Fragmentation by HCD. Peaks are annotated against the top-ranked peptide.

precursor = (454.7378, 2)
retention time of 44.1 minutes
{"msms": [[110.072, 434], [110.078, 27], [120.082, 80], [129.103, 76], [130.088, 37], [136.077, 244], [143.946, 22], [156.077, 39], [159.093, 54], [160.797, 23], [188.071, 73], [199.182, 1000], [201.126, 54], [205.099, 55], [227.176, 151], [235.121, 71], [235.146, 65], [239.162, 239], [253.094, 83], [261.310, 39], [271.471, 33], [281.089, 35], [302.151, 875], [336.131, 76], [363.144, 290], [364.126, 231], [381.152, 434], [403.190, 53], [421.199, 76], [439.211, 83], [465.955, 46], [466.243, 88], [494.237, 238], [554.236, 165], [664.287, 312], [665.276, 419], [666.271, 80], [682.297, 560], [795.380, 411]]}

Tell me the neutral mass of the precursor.
The m/z less the proton mass (1.00728), all multiplied by 2, is 907.461 Da.

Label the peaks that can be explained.
205.099 [y1], 302.151 [y2], 439.211 [y3], 554.236 [y4], 682.297 [y5], 795.380 [y6], 227.176 [b2], 421.199 [y3-18], 664.287 [y5-18], 665.276 [y5-17], 199.182 [a2], 235.121 [HP internal], 253.094 [DH internal], 381.152 [QDH internal], 494.237 [LQDH internal], 110.072 [immonium H], 159.093 [immonium W]

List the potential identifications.
LLQDHPW (secure, 99%)

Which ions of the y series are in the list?
y1, y2, y3, y4, y5 and y6.

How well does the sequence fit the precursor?
m/z calculated: 454.7349. Resulting error: +6.4 ppm.